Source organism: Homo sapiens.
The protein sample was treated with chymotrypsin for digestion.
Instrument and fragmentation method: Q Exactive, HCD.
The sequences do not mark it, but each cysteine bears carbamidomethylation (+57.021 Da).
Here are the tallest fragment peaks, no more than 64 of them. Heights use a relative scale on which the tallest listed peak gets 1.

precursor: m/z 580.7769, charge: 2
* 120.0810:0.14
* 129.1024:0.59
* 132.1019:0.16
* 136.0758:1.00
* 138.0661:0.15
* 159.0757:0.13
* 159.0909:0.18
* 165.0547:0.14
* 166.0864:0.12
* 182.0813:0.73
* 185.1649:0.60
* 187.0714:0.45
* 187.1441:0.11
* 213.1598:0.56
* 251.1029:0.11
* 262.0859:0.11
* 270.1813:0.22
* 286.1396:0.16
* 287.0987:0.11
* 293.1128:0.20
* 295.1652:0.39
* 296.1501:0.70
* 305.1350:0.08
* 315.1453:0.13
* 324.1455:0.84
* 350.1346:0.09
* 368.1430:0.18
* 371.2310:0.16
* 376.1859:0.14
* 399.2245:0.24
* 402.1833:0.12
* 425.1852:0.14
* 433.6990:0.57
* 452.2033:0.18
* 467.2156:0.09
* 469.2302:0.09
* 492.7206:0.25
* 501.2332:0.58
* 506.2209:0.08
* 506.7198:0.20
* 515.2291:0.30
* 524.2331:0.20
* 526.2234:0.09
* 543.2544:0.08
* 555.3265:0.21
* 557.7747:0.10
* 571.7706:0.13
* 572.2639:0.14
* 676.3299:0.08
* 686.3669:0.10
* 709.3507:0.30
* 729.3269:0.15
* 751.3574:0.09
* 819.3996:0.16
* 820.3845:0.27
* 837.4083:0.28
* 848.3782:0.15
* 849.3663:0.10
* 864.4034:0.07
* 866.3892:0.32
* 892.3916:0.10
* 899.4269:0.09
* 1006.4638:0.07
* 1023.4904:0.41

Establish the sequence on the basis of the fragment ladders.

The neutral mass of the precursor (m/z 580.7769, 2+) is 1159.539 Da.

y ladder, starting at 19.018 for water plus a proton, read from the C-terminus:
y1 132.1019: +113.0841 = L/I
y2 295.1652: +163.0633 = Y
y4 467.2156: +172.0504 = maybe D + G; order not shown
y6 709.3507: +242.1351 = maybe E + L/I, or K + N; order not shown
y7 837.4083: +128.0576 = Q
y8 1023.4904: +186.0821 = W
From the end of the y ladder to the whole peptide (MH+): 137.06 = H

Start at 1.007 (a proton) and follow the b series from the N-terminus:
b2 324.1455: +323.1382 = maybe H + W; order not shown
b3 452.2033: +128.0578 = Q
b 751.3574: +299.1541 = maybe L/I + W; order not shown
b 866.3892: +115.0318 = D
MH+ - H2O - last b ion: 276.15 = maybe L/I + Y; order not shown

Joining the ladders at b 751.3574 and y 467.2156: 57.02 = G

Sequence with mass gaps: HWQ<gap 242.1351>GDYL. Mass does not tell L from I, so L stands for either.

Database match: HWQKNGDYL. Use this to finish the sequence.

Gap 242.1351 -> KN (242.138)
Peptide mass: 1159.541 Da (calculated).

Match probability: 99%
Peaks accounted for:
| m/z | ion |
|---|---|
| 132.1019 | y1 |
| 136.0758 | Y immonium |
| 159.0909 | W immonium |
| 287.0987 | int. NGD |
| 295.1652 | y2 |
| 296.1501 | a2 |
| 315.1453 | int. WQ |
| 324.1455 | b2 |
| 376.1859 | b6(2+) |
| 425.1852 | b7-17(2+) |
| 433.6990 | b7(2+) |
| 452.2033 | b3 |
| 467.2156 | y4 |
| 506.2209 | b8-18(2+) |
| 506.7198 | b8-17(2+) |
| 515.2291 | b8(2+) |
| 571.7706 | precursor-18(2+) |
| 572.2639 | precursor-17(2+) |
| 676.3299 | b5-18 |
| 709.3507 | y6 |
| 751.3574 | b6 |
| 819.3996 | y7-18 |
| 820.3845 | y7-17 |
| 837.4083 | y7 |
| 848.3782 | b7-18 |
| 849.3663 | b7-17 |
| 866.3892 | b7 |
| 1006.4638 | y8-17 |
| 1023.4904 | y8 |